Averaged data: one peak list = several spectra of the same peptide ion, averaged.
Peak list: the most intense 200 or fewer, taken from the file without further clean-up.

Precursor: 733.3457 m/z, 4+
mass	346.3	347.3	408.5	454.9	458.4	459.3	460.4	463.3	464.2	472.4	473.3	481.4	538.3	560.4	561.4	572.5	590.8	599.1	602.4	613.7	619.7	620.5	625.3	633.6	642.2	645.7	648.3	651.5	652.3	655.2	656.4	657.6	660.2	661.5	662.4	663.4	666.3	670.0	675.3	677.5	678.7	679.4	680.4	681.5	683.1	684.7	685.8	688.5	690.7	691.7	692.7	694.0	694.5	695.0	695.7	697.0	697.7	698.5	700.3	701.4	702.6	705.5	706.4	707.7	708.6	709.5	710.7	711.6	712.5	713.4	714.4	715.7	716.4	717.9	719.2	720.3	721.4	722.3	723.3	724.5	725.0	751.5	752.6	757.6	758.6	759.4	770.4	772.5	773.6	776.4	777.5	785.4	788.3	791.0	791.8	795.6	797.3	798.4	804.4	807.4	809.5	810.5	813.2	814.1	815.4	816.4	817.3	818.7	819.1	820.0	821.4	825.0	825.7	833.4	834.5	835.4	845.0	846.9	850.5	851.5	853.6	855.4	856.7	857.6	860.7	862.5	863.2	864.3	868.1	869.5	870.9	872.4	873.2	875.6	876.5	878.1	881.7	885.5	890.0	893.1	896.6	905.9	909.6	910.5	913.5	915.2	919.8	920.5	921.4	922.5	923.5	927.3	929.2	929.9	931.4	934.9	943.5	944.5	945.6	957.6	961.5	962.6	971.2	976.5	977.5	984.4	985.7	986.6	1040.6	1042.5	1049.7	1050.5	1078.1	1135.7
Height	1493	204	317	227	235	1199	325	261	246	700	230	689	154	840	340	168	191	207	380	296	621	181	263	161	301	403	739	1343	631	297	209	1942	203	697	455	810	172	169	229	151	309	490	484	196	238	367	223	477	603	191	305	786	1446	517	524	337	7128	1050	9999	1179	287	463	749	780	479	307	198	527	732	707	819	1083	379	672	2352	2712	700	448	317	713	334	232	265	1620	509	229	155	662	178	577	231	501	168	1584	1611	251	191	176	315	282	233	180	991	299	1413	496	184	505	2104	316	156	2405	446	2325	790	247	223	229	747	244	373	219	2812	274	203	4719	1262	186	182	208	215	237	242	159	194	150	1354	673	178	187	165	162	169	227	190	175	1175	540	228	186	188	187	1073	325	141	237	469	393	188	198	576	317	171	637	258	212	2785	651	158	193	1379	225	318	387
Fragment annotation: 346.3 = y3, 459.3 = y4, 560.4 = y5, 776.4 = y7, 833.4 = y8, 961.5 = y9, 694.5 = y13^2+, 985.7 = b18^2+, 657.6 = b18^3+, 1049.7 = b19^2+, 700.3 = b19^3+, 719.2 = b20^3+, 862.5 = b24^3+, 881.7 = b25^3+, 815.4 = y8-H2O, 757.6 = b21^3+ or b7-NH3, 460.4 = y4 M+1, 561.4 = y5 M+1, 777.5 = y7 M+1, 816.4 = y8-H2O M+1, 834.5 = y8 M+1, 962.6 = y9 M+1
Sequence: KLTDTSKDGESHDEPESLQGDTTLGNR, probability 99%
Mods: none; Formula: C118H192N36O51; Calculated monoisotopic mass: 2929.3537 Da; Explained intensity: 34%; Order not fixed by the main ion series: K1-E14, P15-L18, D21-T22, N26-R27

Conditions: Taxonomy: Rattus norvegicus. Tandem mass spectra were obtained by CID. MS2 resolution: low (0.5 m/z tolerance).